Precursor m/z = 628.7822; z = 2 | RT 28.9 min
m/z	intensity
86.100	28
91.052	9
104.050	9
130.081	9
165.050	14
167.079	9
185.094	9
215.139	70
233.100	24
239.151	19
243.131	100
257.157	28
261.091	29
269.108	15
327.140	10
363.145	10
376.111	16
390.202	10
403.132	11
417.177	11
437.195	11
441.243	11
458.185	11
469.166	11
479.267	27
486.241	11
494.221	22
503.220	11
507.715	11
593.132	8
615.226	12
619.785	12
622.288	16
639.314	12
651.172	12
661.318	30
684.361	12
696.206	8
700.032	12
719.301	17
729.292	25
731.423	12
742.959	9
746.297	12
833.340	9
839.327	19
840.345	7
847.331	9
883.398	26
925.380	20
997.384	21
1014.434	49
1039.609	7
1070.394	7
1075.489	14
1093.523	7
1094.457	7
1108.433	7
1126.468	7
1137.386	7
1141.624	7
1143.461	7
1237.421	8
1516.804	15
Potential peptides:
- LEMEDQKNSY - 0.99
PTMs: none
Elemental formula: C52H81N13O21S
Calculated monoisotopic mass: 1255.5391 Da
Backbone bonds with an ion: 7 of 9
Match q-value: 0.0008
From protein: TRAF3-interacting JNK-activating modulator (TRAF3IP3, Q9Y228)
Protein positions: 270-279
Protein's organism: Homo sapiens
Observed mass: 1255.550 Da
Order not fixed by the main ion series: M3-E4, K7-N8
Assignments: 104.050 is imm M; 215.139 is a2; 243.131 is b2; 269.108 is y2; 494.221 is y4-NH3; 503.220 is b4; 507.715 is y8(2+); 622.288 is y5-NH3; 639.314 is y5; 746.297 is b6; 997.384 is y8-NH3; 1014.434 is y8; 1075.489 is b9; 1143.461 is y9

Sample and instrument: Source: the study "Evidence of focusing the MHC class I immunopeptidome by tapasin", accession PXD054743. The sample was prepared from Homo sapiens. Sample details: strain: LCL 721.220; material: B-lymphoblast cell line; genotype: HLA-B*44:02 with tapasin; extract: MHC class I immunoaffinity purified peptides, acid eluted; fraction: 7. Undigested sample; no protease applied. Spectrometer: TripleTOF 5600.